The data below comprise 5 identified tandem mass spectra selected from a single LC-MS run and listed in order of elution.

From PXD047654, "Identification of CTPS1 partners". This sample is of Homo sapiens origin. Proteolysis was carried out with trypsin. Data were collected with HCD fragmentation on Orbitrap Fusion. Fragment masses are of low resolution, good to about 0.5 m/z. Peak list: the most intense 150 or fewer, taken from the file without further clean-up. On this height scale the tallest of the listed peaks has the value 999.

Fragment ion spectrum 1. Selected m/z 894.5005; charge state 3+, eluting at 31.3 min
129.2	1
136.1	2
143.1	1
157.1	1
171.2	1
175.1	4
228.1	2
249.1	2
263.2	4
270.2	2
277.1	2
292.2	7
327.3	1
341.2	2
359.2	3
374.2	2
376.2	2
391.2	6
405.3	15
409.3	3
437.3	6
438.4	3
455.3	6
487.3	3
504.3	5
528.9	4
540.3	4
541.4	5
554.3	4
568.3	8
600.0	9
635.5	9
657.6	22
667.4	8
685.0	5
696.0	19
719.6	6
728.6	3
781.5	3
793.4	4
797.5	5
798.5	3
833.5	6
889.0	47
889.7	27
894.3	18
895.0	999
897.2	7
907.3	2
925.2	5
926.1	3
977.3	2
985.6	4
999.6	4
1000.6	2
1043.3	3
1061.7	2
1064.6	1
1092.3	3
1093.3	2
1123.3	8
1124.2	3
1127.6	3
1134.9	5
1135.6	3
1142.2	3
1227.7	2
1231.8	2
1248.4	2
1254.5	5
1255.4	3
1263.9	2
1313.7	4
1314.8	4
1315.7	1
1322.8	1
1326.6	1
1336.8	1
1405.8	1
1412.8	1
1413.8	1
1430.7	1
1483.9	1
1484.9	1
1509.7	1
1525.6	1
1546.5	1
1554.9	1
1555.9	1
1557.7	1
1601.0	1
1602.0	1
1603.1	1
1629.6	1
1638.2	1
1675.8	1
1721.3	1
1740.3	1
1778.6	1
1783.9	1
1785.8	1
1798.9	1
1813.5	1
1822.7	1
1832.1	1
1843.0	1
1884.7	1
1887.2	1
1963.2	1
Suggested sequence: AVVIVDDRGRPSGKGIVEFSGKPAAR - high
Modified residues: none
Explained intensity: 6%
Bond coverage: 11 of 25
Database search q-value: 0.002
Precursor neutral mass: 2680.480 Da
Annotation: 171.2 is b2 | 175.1 is y1 | 228.1 is y2-H2O | 270.2 is b3 | 541.4 is b10++ | 657.6 is y19+++ | 696.0 is y20+++ | 833.5 is y8 | 925.2 is b18++ | 985.6 is y19++ | 1043.3 is y20++ | 1061.7 is y10 | 1064.6 is b10-NH3 | 1134.9 is b22++ | 1231.8 is y12 | 1254.5 is b25++ | 1322.8 is b13 | 1601.0 is y16 | 1602.0 is y16 isotope

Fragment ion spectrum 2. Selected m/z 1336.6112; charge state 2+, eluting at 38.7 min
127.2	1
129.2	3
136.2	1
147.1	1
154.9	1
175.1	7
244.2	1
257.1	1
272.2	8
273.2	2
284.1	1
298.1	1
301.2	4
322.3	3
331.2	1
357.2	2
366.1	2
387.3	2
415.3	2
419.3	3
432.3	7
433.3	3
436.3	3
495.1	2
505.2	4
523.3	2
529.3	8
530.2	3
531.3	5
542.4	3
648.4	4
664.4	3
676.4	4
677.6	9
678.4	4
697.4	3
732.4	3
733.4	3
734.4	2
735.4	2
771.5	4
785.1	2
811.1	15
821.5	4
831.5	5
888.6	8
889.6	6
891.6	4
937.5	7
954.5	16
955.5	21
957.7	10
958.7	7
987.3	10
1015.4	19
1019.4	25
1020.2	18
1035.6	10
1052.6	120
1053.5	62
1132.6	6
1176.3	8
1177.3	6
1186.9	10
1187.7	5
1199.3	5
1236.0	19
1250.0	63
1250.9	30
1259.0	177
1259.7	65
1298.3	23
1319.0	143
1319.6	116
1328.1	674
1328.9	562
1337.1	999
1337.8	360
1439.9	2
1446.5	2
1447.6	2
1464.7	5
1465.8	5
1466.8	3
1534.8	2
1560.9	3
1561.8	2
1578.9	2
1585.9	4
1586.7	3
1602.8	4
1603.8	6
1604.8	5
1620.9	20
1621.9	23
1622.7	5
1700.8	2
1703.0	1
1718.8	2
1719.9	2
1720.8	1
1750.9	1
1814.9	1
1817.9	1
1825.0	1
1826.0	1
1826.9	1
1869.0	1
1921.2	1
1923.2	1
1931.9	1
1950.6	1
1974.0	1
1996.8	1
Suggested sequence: SGRGGNFGFGDSRGGGGNFGPGPGSNFR - fairly high
Modified residues: none
Explained intensity: 24%
Bond coverage: 2 of 27
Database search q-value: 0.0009
Precursor neutral mass: 2671.208 Da
Annotation: 811.1 is y17++ | 1052.6 is b11 | 1053.5 is b11 isotope | 1250.0 is b27++ | 1328.1 is parent-H2O++

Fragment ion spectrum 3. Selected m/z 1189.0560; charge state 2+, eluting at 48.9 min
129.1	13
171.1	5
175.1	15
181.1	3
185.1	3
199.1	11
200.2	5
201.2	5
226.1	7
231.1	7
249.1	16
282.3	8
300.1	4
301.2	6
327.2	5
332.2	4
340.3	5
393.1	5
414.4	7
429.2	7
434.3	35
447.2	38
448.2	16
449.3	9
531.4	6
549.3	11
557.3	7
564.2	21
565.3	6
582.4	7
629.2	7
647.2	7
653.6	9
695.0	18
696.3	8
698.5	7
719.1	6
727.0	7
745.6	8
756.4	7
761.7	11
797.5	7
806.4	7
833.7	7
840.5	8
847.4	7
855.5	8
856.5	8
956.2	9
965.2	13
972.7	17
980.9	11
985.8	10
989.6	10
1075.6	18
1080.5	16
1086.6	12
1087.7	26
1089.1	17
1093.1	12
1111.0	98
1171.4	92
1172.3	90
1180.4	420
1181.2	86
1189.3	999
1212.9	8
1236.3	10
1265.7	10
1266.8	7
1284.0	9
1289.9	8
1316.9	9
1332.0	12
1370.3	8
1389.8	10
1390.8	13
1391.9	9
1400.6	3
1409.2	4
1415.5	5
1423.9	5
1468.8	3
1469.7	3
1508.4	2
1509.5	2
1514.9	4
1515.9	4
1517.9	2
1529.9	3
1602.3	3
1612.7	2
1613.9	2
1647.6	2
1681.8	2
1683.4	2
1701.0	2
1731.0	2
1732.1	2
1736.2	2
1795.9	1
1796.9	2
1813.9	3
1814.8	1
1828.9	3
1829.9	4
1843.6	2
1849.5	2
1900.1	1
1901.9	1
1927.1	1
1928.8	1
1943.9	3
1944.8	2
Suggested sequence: EYRDLTTAGAVTQCYRDMGAR - fairly high
Modified residues: none
Explained intensity: 22%
Bond coverage: 5 of 20
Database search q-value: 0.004
Precursor neutral mass: 2376.097 Da
Annotation: 175.1 is y1 | 434.3 is y4 | 549.3 is y5 | 564.2 is b4 | 565.3 is b4 isotope | 965.2 is y18++ | 972.7 is b17++ | 989.6 is b9-H2O | 1180.4 is parent-H2O++ | 1389.8 is b13-NH3

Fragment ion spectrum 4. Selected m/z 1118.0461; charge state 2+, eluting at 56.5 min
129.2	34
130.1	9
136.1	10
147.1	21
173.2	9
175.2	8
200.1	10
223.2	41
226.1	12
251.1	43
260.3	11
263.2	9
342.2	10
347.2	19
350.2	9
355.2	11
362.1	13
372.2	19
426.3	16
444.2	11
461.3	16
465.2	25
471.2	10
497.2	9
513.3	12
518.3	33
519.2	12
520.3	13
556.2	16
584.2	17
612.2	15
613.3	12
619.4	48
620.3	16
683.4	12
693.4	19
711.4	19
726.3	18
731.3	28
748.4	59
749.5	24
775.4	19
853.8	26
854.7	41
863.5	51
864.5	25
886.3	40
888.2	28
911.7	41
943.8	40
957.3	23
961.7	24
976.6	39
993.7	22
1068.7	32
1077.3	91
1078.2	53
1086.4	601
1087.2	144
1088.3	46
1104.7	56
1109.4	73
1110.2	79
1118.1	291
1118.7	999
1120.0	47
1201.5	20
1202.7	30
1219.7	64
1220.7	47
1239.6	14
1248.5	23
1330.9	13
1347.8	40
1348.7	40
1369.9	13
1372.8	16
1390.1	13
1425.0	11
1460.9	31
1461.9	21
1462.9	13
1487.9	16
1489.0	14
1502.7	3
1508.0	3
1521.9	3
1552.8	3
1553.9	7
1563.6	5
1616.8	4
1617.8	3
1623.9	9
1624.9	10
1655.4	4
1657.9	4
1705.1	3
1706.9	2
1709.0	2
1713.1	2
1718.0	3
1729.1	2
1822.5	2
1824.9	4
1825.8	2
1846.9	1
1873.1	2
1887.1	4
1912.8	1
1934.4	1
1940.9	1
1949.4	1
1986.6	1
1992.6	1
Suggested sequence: SYVDM(+15.99)YLKDKLDETGNSLK - high
Modified residues: oxidation on M5
Explained intensity: 24%
Bond coverage: 15 of 18
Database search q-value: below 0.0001
Precursor neutral mass: 2234.078 Da
Annotation: 129.2 is y1-H2O | 136.1 is Imm-Y | 147.1 is y1 | 223.2 is a2 | 251.1 is b2 | 347.2 is y3 | 461.3 is y4 | 465.2 is b4 | 518.3 is y5 | 519.2 is y5 isotope | 584.2 is a5 | 612.2 is b5 | 619.4 is y6 | 620.3 is y6 isotope | 748.4 is y7 | 749.5 is y7 isotope | 775.4 is b6 | 863.5 is y8 | 864.5 is y8 isotope | 976.6 is y9 | 1104.7 is y10 | 1109.4 is parent-H2O++ | 1202.7 is y11-NH3 | 1219.7 is y11 | 1220.7 is y11 isotope | 1347.8 is y12 | 1348.7 is y12 isotope | 1372.8 is b11 | 1460.9 is y13 | 1461.9 is y13 isotope | 1487.9 is b12 | 1489.0 is b12 isotope | 1616.8 is b13 | 1617.8 is b13 isotope

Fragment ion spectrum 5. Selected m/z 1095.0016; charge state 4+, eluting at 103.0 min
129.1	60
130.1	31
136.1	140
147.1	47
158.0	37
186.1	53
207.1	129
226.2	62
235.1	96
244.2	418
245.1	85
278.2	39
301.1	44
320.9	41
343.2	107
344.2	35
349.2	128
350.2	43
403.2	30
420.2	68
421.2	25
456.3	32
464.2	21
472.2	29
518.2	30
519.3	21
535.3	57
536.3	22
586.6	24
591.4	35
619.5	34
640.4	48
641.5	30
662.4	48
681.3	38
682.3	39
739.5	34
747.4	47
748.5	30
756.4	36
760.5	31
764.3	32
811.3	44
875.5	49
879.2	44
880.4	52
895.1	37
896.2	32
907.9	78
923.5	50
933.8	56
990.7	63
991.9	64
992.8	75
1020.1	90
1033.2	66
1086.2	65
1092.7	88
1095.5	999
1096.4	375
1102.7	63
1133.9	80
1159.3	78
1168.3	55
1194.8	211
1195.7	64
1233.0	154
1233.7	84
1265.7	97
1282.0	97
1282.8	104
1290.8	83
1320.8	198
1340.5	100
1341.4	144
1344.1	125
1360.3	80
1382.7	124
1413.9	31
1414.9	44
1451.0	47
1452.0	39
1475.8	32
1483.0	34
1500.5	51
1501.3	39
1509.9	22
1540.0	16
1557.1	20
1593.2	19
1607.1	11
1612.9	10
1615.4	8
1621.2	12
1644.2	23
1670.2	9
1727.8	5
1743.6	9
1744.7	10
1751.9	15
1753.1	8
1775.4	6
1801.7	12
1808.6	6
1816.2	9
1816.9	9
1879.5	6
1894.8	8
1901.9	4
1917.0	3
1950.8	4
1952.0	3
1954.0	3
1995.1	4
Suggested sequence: AYNADFDGDEMNAHFPQSELGRAEAYVLACTDQQYLVPK - high
Modified residues: none
Explained intensity: 41%
Bond coverage: 20 of 38
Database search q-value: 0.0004
Precursor neutral mass: 4375.977 Da
Annotation: 129.1 is y1-H2O | 136.1 is Imm-Y | 147.1 is y1 | 207.1 is a2 | 226.2 is y2-H2O | 235.1 is b2 | 244.2 is y2 | 343.2 is y3 | 349.2 is b3 | 350.2 is b3 isotope | 403.2 is b4-NH3 | 420.2 is b4 | 421.2 is b4 isotope | 456.3 is y4 | 518.2 is b5-NH3 | 535.3 is b5 | 536.3 is b5 isotope | 619.5 is y5 | 682.3 is b6 | 739.5 is y13++ | 747.4 is y6 | 748.5 is y6 isotope | 875.5 is y7 | 990.7 is y8 | 1168.3 is b32+++ | 1194.8 is y10 | 1195.7 is y10 isotope | 1233.0 is y33+++ | 1233.7 is b22++ | 1265.7 is y11 | 1282.0 is y34+++ | 1282.8 is y23-H2O++ | 1340.5 is y24++ | 1360.3 is b25-H2O++ | 1413.9 is y25++ | 1451.0 is b26++ | 1500.5 is b27++ | 1557.1 is b28++ | 1751.9 is b32++ | 1816.2 is b33++